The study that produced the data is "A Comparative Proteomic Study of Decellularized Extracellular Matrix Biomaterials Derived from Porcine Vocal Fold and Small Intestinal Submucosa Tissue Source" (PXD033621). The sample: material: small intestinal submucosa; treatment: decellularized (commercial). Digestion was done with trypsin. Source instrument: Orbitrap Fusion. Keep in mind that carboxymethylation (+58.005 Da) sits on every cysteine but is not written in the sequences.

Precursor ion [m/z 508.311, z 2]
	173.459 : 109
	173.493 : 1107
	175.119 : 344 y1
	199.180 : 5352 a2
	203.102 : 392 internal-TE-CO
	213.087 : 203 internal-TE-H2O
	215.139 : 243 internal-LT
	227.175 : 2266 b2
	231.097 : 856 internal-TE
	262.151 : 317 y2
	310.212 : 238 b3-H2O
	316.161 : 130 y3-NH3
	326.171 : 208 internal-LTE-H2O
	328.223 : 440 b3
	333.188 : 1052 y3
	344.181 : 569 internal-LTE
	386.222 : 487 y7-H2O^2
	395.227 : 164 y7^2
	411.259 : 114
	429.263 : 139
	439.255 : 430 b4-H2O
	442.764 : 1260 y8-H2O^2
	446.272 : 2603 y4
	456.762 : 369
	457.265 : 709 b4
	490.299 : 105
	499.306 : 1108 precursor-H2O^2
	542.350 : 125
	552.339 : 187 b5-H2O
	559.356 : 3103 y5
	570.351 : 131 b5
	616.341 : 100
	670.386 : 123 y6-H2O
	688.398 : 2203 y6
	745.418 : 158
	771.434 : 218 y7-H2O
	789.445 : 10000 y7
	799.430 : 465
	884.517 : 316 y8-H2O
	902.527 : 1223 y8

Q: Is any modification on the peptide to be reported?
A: No, nothing to report.

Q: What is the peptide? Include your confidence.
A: ILTEIIASR (confidence 0.99)

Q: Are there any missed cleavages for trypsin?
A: None were missed.

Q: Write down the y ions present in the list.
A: y1, y2, y3, y4, y5, y6, y7 and y8.

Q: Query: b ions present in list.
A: b2, b3, b4 and b5.

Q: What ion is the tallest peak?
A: mz=789.445; ion=y7; description=the last 7 residues (TEIIASR), charge 1+